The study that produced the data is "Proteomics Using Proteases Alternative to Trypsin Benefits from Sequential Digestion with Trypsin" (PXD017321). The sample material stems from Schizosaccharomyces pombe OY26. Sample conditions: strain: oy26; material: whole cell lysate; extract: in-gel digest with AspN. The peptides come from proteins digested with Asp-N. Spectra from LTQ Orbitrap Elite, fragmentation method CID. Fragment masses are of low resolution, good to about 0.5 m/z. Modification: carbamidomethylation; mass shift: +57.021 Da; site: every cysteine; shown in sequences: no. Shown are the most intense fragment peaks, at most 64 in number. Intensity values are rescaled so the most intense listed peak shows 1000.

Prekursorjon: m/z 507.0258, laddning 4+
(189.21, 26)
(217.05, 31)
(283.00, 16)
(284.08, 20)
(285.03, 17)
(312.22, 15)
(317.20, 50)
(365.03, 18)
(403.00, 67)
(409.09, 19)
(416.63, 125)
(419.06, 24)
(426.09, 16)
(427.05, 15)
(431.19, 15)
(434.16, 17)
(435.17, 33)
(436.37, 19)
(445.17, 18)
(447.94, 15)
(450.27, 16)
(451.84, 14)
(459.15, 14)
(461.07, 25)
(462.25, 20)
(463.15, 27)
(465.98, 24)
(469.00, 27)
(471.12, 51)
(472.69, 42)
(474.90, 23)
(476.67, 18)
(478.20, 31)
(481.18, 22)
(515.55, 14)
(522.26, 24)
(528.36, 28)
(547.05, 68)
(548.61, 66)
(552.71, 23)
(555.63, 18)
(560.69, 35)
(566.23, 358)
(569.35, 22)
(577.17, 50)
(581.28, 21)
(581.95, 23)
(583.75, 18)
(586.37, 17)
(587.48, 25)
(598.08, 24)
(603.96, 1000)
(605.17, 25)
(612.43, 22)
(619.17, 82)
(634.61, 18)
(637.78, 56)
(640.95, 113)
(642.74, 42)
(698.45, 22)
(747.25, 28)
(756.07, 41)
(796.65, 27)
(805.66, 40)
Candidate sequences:
- DTINWFKQKYDAVVLGK [99%]
Calculated monoisotopic mass: 2024.0731 Da | Error: +0.5 ppm | Explained intensity: 45% | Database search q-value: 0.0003 | Species: Schizosaccharomyces pombe | Precursor neutral mass: 2024.074 Da | Residues the ladder does not order: D1-T2, N4-W5, F6-K9, Y10-V14, L15-K17
Ion assignments:
(189.21, 26) ?
(217.05, 31) b(2)
(283.00, 16) ?
(284.08, 20) ?
(285.03, 17) ?
(312.22, 15) ?
(317.20, 50) y(3)
(365.03, 18) ?
(403.00, 67) ?
(409.09, 19) ?
(416.63, 125) ?
(419.06, 24) ?
(426.09, 16) ?
(427.05, 15) ?
(431.19, 15) ?
(434.16, 17) ?
(435.17, 33) ?
(436.37, 19) ?
(445.17, 18) ?
(447.94, 15) ?
(450.27, 16) ?
(451.84, 14) ?
(459.15, 14) ?
(461.07, 25) ?
(462.25, 20) ?
(463.15, 27) ?
(465.98, 24) ?
(469.00, 27) ?
(471.12, 51) ?
(472.69, 42) ?
(474.90, 23) ?
(476.67, 18) ?
(478.20, 31) ?
(481.18, 22) ?
(515.55, 14) ?
(522.26, 24) ?
(528.36, 28) ?
(547.05, 68) ?
(548.61, 66) ?
(552.71, 23) ?
(555.63, 18) ?
(560.69, 35) ?
(566.23, 358) y(14)+++
(569.35, 22) ?
(577.17, 50) ?
(581.28, 21) b(9)++
(581.95, 23) ?
(583.75, 18) ?
(586.37, 17) ?
(587.48, 25) ?
(598.08, 24) ?
(603.96, 1000) y(15)+++
(605.17, 25) ?
(612.43, 22) ?
(619.17, 82) ?
(634.61, 18) ?
(637.78, 56) ?
(640.95, 113) ?
(642.74, 42) ?
(698.45, 22) y(12)++
(747.25, 28) ?
(756.07, 41) ?
(796.65, 27) ?
(805.66, 40) ?